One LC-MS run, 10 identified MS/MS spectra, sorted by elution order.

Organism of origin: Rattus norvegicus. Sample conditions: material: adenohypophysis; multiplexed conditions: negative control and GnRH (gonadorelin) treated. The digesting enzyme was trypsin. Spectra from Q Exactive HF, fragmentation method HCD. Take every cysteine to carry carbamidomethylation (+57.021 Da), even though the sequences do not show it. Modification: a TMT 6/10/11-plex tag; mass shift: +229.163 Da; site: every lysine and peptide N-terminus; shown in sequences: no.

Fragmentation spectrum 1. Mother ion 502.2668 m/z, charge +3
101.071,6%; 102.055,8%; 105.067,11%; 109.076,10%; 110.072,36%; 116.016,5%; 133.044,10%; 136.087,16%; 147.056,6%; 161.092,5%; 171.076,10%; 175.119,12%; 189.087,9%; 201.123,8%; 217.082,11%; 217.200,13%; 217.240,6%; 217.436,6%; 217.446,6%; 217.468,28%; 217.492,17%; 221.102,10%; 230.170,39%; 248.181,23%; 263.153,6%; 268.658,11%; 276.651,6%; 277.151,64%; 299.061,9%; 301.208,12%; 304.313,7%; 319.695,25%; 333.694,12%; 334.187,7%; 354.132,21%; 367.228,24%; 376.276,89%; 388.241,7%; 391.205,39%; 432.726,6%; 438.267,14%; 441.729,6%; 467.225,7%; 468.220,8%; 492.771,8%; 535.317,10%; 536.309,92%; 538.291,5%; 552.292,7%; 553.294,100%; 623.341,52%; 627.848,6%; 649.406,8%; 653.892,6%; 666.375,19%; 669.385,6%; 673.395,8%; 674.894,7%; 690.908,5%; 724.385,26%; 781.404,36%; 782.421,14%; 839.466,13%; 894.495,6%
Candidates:
1. HADIDTSCK, firm, 99%
Monoisotopic mass: 1503.7757 Da | Order not fixed by the main ion series: none
Assigned peaks: y1 = 376.276; y2 = 536.309; y2²⁺ = 268.658; y3 = 623.341; y4 = 724.385; b1 = 367.228; b2 = 438.267; b3 = 553.294; b3²⁺ = 277.151; b4 = 666.375; b4²⁺ = 333.694; b5 = 781.404; b5²⁺ = 391.205; b6²⁺ = 441.729; b6-H2O²⁺ = 432.726; internal TS-CO = 161.092; internal TS-H2O = 171.076; internal TS = 189.087; internal DT = 217.082; H immonium = 110.072; C(cam) immonium = 133.044; whole tag = 230.170

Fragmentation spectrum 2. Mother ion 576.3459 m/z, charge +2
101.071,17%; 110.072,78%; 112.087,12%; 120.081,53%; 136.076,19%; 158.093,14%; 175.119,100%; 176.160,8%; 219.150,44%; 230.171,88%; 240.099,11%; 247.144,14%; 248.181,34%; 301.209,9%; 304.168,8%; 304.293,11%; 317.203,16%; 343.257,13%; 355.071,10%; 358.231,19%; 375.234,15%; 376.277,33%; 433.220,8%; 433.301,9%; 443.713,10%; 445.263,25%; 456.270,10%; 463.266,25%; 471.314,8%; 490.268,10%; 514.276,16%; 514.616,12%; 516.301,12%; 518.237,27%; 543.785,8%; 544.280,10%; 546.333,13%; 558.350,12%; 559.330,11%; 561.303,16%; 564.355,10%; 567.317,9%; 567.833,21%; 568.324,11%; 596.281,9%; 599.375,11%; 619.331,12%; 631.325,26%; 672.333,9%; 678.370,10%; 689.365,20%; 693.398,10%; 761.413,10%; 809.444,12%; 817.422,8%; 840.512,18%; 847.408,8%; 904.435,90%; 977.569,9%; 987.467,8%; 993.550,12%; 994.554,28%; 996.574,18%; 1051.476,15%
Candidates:
1. IQQLQHR, good, 85%
2. LQQHLQR, speculative, 5%
More than one sequence is compatible with the scan.
Monoisotopic mass: 1150.6774 Da | Protein match: Ral guanine nucleotide dissociation stimulator like 3 (Ralgdsl3, A0ABK0LCF5) | Protein positions: 512-518 | Order not fixed by the main ion series: L4-Q5
Assigned peaks (top candidate): y1 = 175.119; y6 = 809.444; b1 = 343.257; b2 = 471.314; b3 = 599.375; b5 = 840.512; b6 = 977.569; y1-NH3 = 158.093; precursor-NH3²⁺ = 567.833; Q immonium = 101.071; H immonium = 110.072; R-NH3 immonium = 112.087; whole tag = 230.171

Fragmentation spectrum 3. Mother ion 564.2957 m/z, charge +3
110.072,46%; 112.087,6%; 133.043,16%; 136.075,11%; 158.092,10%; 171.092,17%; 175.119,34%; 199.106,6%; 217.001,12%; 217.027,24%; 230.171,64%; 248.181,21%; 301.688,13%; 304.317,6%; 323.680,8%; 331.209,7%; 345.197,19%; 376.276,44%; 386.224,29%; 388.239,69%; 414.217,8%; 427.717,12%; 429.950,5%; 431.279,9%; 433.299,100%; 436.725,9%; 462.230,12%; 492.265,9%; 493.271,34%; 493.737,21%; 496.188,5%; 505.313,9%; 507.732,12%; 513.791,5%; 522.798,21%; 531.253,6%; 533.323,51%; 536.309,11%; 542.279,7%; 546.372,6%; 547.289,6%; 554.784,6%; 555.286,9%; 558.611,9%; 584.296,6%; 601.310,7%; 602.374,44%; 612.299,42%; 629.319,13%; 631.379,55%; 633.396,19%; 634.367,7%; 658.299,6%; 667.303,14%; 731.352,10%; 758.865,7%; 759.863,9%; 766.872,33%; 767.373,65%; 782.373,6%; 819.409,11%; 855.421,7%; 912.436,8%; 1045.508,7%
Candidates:
1. MERPEGCPEK, firm, 99%
Monoisotopic mass: 1689.8584 Da | Order not fixed by the main ion series: M1-E2, P4-E5, G6-C7
Assigned peaks: y1 = 376.276; y2 = 505.313; y3 = 602.374; y3²⁺ = 301.688; y5 = 819.409; y7 = 1045.508; y8²⁺ = 601.310; b3²⁺ = 323.680; b5²⁺ = 436.725; b9²⁺ = 658.299; b3-NH3 = 629.319; b5-NH3 = 855.421; b5-H2O²⁺ = 427.717; b6-NH3 = 912.436; precursor-NH3³⁺ = 558.611; R-NH3 immonium = 112.087; C(cam) immonium = 133.043; whole tag = 230.171

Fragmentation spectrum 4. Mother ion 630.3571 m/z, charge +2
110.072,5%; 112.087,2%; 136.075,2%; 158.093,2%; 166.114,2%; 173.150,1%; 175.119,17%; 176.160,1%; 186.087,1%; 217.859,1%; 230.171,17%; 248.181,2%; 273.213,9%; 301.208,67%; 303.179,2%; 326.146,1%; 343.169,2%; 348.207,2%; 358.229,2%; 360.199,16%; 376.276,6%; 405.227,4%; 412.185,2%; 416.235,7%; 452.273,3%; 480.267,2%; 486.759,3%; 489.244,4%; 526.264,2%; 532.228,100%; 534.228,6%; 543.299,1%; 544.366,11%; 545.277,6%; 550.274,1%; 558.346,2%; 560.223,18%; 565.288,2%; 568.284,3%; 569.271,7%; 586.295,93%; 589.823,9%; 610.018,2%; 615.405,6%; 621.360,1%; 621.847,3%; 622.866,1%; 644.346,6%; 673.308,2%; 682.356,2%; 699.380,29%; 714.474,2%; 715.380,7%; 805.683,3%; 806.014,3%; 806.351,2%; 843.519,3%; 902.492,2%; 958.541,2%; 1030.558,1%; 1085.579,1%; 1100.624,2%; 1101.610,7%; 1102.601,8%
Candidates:
1. QSLHNYLR, good, 90%
Monoisotopic mass: 1258.6985 Da | Protein match: Nucleolar protein 56 (Nop56, F7FCF9) | Protein positions: 279-286 | Order not fixed by the main ion series: S2-L3
Assigned peaks: y1 = 175.119; y7 = 902.492; b1 = 358.229; b3 = 558.346; b4²⁺ = 348.207; b5²⁺ = 405.227; b6²⁺ = 486.759; b7²⁺ = 543.299; y1-NH3 = 158.093; precursor-NH3²⁺ = 621.847; H immonium = 110.072; R-NH3 immonium = 112.087; Y immonium = 136.075; whole tag = 230.171
Looks chimeric with: ADEVAPAK (2+), giving y1 = 376.276; b2 = 416.235; y3 = 544.366; b3 = 545.277; y4 = 615.405; b4 = 644.346; y5 = 714.474; b5 = 715.380; y6 = 843.519; y7 = 958.541

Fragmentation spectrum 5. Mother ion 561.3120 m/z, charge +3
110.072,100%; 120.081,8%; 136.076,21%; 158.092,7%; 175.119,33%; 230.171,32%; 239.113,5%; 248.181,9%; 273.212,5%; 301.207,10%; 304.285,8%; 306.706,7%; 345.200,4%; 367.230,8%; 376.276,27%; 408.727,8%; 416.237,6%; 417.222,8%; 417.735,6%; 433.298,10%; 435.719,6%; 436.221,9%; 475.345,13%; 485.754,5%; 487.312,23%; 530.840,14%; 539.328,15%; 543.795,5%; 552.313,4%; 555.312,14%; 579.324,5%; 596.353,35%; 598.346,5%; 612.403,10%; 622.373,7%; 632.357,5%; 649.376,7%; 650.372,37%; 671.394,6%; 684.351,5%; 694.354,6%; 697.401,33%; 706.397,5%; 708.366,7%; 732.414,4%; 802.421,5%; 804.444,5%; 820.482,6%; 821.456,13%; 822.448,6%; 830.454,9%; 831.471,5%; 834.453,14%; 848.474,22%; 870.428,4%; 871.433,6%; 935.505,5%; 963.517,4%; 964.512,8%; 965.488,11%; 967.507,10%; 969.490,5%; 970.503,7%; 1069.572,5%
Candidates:
1. GLSYPTHTGPGPLR, firm, 99%
Monoisotopic mass: 1680.9150 Da | Protein match: LEM domain nuclear envelope protein 2 (Lemd2, A0ABK0LKT7) | Protein positions: 107-120 | Order not fixed by the main ion series: G1-S3, P10-L13
Assigned peaks: y1 = 175.119; y5 = 539.328; y6 = 596.353; y7 = 697.401; y8 = 834.453; y8²⁺ = 417.735; y9 = 935.505; b3 = 487.312; b4 = 650.372; b6 = 848.474; b8²⁺ = 543.795; y1-NH3 = 158.092; y6-NH3 = 579.324; y8-H2O²⁺ = 408.727; b4-H2O = 632.357; b6-H2O = 830.454; a6 = 820.482; precursor-H2O³⁺ = 555.312; internal TH = 239.113; H immonium = 110.072; Y immonium = 136.076; whole tag = 230.171

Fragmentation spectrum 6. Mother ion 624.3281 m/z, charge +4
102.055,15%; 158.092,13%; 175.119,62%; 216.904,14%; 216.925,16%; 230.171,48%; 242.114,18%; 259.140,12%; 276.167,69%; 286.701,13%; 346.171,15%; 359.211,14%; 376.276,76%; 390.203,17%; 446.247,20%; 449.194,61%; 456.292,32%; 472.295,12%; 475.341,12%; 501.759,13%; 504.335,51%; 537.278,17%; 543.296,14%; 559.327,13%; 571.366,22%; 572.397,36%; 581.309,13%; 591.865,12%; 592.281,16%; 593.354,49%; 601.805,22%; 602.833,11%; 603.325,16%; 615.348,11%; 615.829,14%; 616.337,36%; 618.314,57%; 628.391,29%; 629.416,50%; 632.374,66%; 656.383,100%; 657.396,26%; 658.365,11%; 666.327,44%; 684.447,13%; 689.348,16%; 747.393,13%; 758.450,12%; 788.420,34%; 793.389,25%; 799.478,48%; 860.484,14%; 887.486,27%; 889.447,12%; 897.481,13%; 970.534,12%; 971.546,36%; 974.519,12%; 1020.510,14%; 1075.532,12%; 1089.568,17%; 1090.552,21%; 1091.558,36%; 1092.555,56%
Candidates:
1. GHAYSVTGAEEVESSGSLQK, good, 90%
Monoisotopic mass: 2493.2753 Da | Protein match: Calpain-2 catalytic subunit (Capn2, Q07009) | Protein positions: 261-280 | Order not fixed by the main ion series: G1-G8, V12-L18
Assigned peaks: y1 = 376.276; y2 = 504.335; b8²⁺ = 501.759; b9²⁺ = 537.278; b10²⁺ = 601.805; b11²⁺ = 666.327; E immonium = 102.055; whole tag = 230.171
Looks chimeric with: ELVLDNCR (2+), giving y1 = 175.119; y3 = 449.194; b2 = 472.295; b3 = 571.366; b4 = 684.447; b5 = 799.478

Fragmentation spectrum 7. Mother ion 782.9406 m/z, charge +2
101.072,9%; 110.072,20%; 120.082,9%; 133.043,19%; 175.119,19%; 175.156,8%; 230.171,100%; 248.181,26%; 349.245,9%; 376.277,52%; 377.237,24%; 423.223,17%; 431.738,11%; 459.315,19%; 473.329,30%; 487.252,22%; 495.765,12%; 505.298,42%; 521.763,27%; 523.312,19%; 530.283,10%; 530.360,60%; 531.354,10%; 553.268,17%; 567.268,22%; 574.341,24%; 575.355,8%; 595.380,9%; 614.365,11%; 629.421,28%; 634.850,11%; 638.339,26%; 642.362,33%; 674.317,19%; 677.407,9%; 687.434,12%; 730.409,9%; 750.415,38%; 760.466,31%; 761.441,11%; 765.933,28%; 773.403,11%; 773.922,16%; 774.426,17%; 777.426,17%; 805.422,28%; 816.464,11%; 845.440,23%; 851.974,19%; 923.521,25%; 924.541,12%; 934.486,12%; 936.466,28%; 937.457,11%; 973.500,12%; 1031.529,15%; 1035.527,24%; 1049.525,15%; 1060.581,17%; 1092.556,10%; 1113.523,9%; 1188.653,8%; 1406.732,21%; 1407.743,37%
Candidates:
1. FQHYMVGPK, firm, 99%
Monoisotopic mass: 1563.8637 Da | Protein match: Similar to indolethylamine N-methyltransferase, isoform CRA_a (Inmt, A6K0X3) | Protein positions: 202-210 | Order not fixed by the main ion series: none
Assigned peaks: y1 = 376.277; y2 = 473.329; y3 = 530.360; y4 = 629.421; y5 = 760.466; y6 = 923.521; y7 = 1060.581; y8 = 1188.653; b1 = 377.237; b2 = 505.298; b3 = 642.362; b4 = 805.422; b5 = 936.466; b6 = 1035.527; b7 = 1092.556; a1 = 349.245; a3 = 614.365; a4 = 777.426; precursor-H2O²⁺ = 773.922; precursor-NH3²⁺ = 774.426; Q immonium = 101.072; H immonium = 110.072; F immonium = 120.082; whole tag = 230.171

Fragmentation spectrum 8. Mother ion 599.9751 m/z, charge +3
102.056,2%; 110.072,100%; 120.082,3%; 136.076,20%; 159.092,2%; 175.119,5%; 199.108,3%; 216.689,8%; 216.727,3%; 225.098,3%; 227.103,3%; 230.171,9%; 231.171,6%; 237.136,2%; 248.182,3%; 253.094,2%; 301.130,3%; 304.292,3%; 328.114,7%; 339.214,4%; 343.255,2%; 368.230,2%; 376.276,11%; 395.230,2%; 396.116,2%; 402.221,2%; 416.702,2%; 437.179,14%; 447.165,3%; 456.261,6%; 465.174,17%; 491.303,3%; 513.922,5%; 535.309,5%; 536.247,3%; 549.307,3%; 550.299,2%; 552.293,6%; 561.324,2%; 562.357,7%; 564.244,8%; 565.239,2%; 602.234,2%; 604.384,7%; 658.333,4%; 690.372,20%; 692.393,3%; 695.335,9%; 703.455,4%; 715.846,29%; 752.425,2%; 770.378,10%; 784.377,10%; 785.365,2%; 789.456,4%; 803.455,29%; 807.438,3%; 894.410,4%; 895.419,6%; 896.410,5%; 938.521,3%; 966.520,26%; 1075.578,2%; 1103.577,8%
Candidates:
1. LMSELYHPDDHVL, firm, 99%
Monoisotopic mass: 1796.8970 Da | Protein match: Translation initiation factor eIF2B subunit beta (Eif2b2, Q62818) | Protein positions: 339-351 | Order not fixed by the main ion series: M2-S3, P8-D9, V12-L13
Assigned peaks: y2 = 231.171; y3 = 368.230; y6 = 695.335; y7²⁺ = 416.702; b1 = 343.255; b3 = 561.324; b4 = 690.372; b5 = 803.455; b6 = 966.520; b7 = 1103.577; b7²⁺ = 552.293; b9²⁺ = 658.333; b10²⁺ = 715.846; b11²⁺ = 784.377; a6 = 938.521; a7 = 1075.578; internal DH-CO = 225.098; internal HV = 237.136; internal DH = 253.094; internal YH = 301.130; internal PDD = 328.114; internal HPDD = 465.174; internal PDDHV = 564.244; E immonium = 102.056; H immonium = 110.072; Y immonium = 136.076; whole tag = 230.171

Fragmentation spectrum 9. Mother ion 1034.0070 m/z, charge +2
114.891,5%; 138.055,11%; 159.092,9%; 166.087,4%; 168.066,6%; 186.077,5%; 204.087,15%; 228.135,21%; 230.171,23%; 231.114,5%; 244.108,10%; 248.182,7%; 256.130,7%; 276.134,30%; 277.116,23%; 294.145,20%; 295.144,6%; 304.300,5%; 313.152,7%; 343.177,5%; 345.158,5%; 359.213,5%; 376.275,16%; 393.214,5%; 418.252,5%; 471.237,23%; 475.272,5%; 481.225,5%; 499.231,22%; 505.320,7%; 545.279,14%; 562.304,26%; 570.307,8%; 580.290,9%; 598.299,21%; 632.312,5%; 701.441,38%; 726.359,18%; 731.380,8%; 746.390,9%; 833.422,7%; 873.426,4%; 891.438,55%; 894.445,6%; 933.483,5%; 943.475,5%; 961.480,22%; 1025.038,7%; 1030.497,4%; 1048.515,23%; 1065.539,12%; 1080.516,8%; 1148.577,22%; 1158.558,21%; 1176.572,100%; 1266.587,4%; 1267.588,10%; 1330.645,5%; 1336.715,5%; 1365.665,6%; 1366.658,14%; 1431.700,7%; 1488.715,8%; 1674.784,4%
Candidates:
1. STGSPSSQSQPGTGWVQF, firm, 99%
Monoisotopic mass: 2065.9908 Da | Protein match: Adaptin ear-binding coat-associated protein 2 (Necap2, Q6P756) | Protein positions: 246-263 | Order not fixed by the main ion series: S1-T2, P5-S6, P11-G12
Assigned peaks: y1 = 166.087; y2 = 294.145; y3 = 393.214; y8 = 891.438; b2 = 418.252; b3 = 475.272; b4 = 562.304; b6 = 746.390; b7 = 833.422; b8 = 961.480; b9 = 1048.515; b10 = 1176.572; b12 = 1330.645; b13 = 1431.700; b14 = 1488.715; b15 = 1674.784; y2-H2O = 276.134; y2-NH3 = 277.116; y8-H2O = 873.426; b8-H2O = 943.475; b9-H2O = 1030.497; b10-H2O = 1158.558; a8 = 933.483; a10 = 1148.577; internal VQ = 228.135; internal GW = 244.108; internal PGT = 256.130; internal SQP = 313.152; internal GWV = 343.177; internal TGW = 345.158; internal GWVQ = 471.237; internal PGTGW = 499.231; internal PGTGWV = 598.299; W immonium = 159.092; whole tag = 230.171
Looks chimeric with: EADSVYGEWVPVEK (2+), giving y1 = 376.275; y2 = 505.320; b3 = 545.279; b4 = 632.312; y4 = 701.441; b5 = 731.380; b6 = 894.445; b9 = 1266.587

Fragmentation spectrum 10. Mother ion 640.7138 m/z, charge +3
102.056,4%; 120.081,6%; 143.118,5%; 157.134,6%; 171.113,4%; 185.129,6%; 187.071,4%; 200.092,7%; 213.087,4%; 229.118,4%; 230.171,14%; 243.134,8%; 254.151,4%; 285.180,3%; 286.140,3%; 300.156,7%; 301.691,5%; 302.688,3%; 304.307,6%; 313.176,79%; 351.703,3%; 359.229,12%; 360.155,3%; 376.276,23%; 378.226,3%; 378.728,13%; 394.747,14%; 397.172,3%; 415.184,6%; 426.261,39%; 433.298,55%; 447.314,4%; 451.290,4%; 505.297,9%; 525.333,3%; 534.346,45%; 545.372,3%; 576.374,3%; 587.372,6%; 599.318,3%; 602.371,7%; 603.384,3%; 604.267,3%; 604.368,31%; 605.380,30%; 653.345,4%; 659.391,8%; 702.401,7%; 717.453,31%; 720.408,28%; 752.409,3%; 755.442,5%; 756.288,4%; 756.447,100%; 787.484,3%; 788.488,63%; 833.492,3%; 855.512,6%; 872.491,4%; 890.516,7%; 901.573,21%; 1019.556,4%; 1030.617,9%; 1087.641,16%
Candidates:
1. FQVIAIEGLDATGK, firm, 99%
Monoisotopic mass: 1919.1134 Da | Protein match: UMP-CMP kinase 2, mitochondrial (Cmpk2, D3ZC63) | Protein positions: 252-265 | Order not fixed by the main ion series: F1-Q2
Assigned peaks: y1 = 376.276; y2 = 433.298; y3 = 534.346; y4 = 605.380; y5 = 720.408; y6 = 833.492; y7 = 890.516; y8 = 1019.556; b2 = 505.297; b3 = 604.368; b4 = 717.453; b5 = 788.488; b6 = 901.573; b7 = 1030.617; b8 = 1087.641; y4-H2O = 587.372; y5-H2O = 702.401; y5-H2O²⁺ = 351.703; a3 = 576.374; internal GL-CO = 143.118; internal IA-CO = 157.134; internal GL = 171.113; internal IA = 185.129; internal EG = 187.071; internal LD = 229.118; internal IE = 243.134; internal GLD = 286.140; internal IEG = 300.156; internal EGLD = 415.184; E immonium = 102.056; F immonium = 120.081; whole tag = 230.171